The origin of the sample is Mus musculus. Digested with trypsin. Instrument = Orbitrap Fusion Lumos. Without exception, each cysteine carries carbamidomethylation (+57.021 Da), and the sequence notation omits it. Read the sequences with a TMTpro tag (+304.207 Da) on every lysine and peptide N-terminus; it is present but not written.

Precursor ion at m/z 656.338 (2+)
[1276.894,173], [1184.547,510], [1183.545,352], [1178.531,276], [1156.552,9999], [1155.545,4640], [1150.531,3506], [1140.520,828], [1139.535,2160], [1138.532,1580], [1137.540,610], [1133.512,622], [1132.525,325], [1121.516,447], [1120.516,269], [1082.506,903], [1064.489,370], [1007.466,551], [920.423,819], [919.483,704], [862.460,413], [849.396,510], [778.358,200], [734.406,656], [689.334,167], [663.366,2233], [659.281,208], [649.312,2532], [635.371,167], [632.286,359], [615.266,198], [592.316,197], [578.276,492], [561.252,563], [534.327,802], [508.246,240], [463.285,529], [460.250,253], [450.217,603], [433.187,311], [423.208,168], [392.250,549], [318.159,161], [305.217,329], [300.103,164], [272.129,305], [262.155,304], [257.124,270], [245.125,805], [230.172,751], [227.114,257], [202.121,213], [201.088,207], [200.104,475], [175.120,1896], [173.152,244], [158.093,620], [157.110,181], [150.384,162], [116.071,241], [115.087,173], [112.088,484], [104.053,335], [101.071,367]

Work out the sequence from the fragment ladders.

The 2+ precursor ion, m/z 656.338, has neutral mass 1310.661 Da.

The y-ion series, read from the C-terminus, with a start of 19.018 (water plus a proton):
y1 175.120: +156.102 = R
y2 262.155: +87.035 = S
y4 450.217: +188.062 = a gap that could be G + M, or S + T
y5 578.276: +128.059 = Q
y6 649.312: +71.036 = A
y7 778.358: +129.046 = E
y8 849.396: +71.038 = A
y9 920.423: +71.027 = A
Whole peptide (MH+) minus the last y ion: 391.25 = S with the terminal +304.21

b-ion series, N-terminus onward, starting at 1.007 (a proton):
b1 392.250: +391.243 = S with the terminal +304.21
b2 463.285: +71.035 = A
b3 534.327: +71.042 = A
b4 663.366: +129.039 = E
b5 734.406: +71.040 = A
b6 862.460: +128.054 = Q
b7 919.483: +57.023 = G
MH+ minus water minus the last b ion: 374.18 = residues not identified by this step

Joining the ladders at b 919.483 and y 262.155: 131.04 = M

SAAEAQGMSR is the matched peptide, and its calculated mass is 1310.657 Da.

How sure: near certain, 99%
Annotated peaks: 175.120 [y1], 262.155 [y2], 450.217 [y4], 578.276 [y5], 649.312 [y6], 778.358 [y7], 849.396 [y8], 920.423 [y9], 392.250 [b1], 463.285 [b2], 534.327 [b3], 663.366 [b4], 734.406 [b5], 862.460 [b6], 919.483 [b7], 157.110 [y1-H2O], 158.093 [y1-NH3], 245.125 [y2-NH3], 433.187 [y4-NH3], 561.252 [y5-NH3], 632.286 [y6-NH3], 1120.516 [b9-NH3], 635.371 [a4], 257.124 [internal-AQG], 101.071 [immonium Q], 104.053 [immonium M], 112.088 [immonium R-NH3], 305.217 [whole tag]